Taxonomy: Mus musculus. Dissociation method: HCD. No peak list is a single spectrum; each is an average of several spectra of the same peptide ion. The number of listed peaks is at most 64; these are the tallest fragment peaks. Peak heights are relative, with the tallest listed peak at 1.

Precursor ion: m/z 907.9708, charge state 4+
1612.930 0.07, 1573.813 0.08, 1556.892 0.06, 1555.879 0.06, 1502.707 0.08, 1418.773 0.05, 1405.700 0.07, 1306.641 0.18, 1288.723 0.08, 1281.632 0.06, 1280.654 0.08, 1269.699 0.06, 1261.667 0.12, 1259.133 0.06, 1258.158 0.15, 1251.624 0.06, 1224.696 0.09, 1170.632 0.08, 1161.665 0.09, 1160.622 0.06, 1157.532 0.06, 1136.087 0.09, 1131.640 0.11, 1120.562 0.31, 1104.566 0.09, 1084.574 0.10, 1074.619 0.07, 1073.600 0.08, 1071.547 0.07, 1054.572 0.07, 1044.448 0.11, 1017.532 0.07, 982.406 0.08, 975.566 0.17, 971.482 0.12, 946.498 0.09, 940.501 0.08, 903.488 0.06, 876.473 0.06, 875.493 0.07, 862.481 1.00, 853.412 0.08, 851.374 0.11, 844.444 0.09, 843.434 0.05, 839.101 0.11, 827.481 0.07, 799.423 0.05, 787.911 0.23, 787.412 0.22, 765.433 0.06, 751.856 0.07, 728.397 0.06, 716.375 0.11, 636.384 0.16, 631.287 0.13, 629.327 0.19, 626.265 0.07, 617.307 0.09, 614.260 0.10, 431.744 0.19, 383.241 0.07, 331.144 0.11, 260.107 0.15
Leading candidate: C[Carbamidomethyl]VASNVYGMAQSVVNLSVHGPPTVSVLPEGPVHVK 0.99
Cleavages seen: 18 of 34
Interpreted peaks:
260.107 b2
331.144 b3
383.241 y3
431.744 y8(2+)
614.260 b6-17
617.307 int PEGPVH
631.287 b6
636.384 y6
765.433 y7
851.374 b8
862.481 y8
875.493 y17(2+)
975.566 y9
982.406 b9
1073.600 y21-17(2+)
1074.619 y10
1131.640 y22(2+)
1161.665 y11
1224.696 y24(2+)
1288.723 y25(2+)
1555.879 y15
1556.892 y15 iso1
1612.930 y16